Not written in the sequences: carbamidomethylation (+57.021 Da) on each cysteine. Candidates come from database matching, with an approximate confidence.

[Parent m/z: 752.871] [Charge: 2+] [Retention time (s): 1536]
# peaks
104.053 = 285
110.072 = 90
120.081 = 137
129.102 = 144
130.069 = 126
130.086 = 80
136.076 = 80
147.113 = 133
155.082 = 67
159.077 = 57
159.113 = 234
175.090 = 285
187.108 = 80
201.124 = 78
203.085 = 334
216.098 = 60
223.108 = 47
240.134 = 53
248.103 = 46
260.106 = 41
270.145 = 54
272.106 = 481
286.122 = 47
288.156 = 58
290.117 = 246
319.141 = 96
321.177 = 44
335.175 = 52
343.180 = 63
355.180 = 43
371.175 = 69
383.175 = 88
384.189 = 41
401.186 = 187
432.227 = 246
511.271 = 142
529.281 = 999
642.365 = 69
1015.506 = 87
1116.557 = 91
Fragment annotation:
- 104.053: Imm-M
- 129.102: y1-H2O+
- 130.086: y1-NH3+
- 147.113: y1+
- 155.082: internal-PG
- 159.077: internal-AS
- 159.113: internal-SV-CO
- 175.090: a2+
- 187.108: internal-SV
- 201.124: internal-VT
- 203.085: b2+
- 216.098: internal-TGG
- 260.106: internal-MQ
- 270.145: internal-SVT-H2O
- 272.106: b3-H2O+
- 286.122: internal-PGM
- 288.156: internal-SVT
- 290.117: b3+
- 335.175: y3+
- 371.175: b4-H2O+
- 383.175: internal-PPGM
- 432.227: y4+
- 529.281: y5+
- 642.365: y6+
- 1015.506: y10+
- 1116.557: y11+
First choice: MASVTGGMQLPPGMK - high
Molecular formula: C63H109N17O19S3
Explained intensity: 79%
Bonds covered: 9 of 14
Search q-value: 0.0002
Protein match: Nucleoid-associated protein DYL72_13040 (DYL72_13040, A0A191W2U4)
Protein's organism: Vibrio anguillarum
Order not fixed by the main ion series: M1-A2, G6-Q9, G13-M14

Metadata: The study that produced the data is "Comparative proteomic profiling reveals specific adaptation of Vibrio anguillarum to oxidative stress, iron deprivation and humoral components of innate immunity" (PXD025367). The sample is from Vibrio anguillarum. Cultures in LB with 2% salt (LBs20) at 25°C harvested at several OD600 values or grown in M9va with salmon serum; pellet and secretome separated, bead homogenization, TCA precipitation, trypsin digestion, nanoLC-MS/MS on Ultimate 3000 with Q Exactive. The peptides come from proteins digested with trypsin. The mass spectrometer used was Q Exactive, with HCD as the fragmentation method.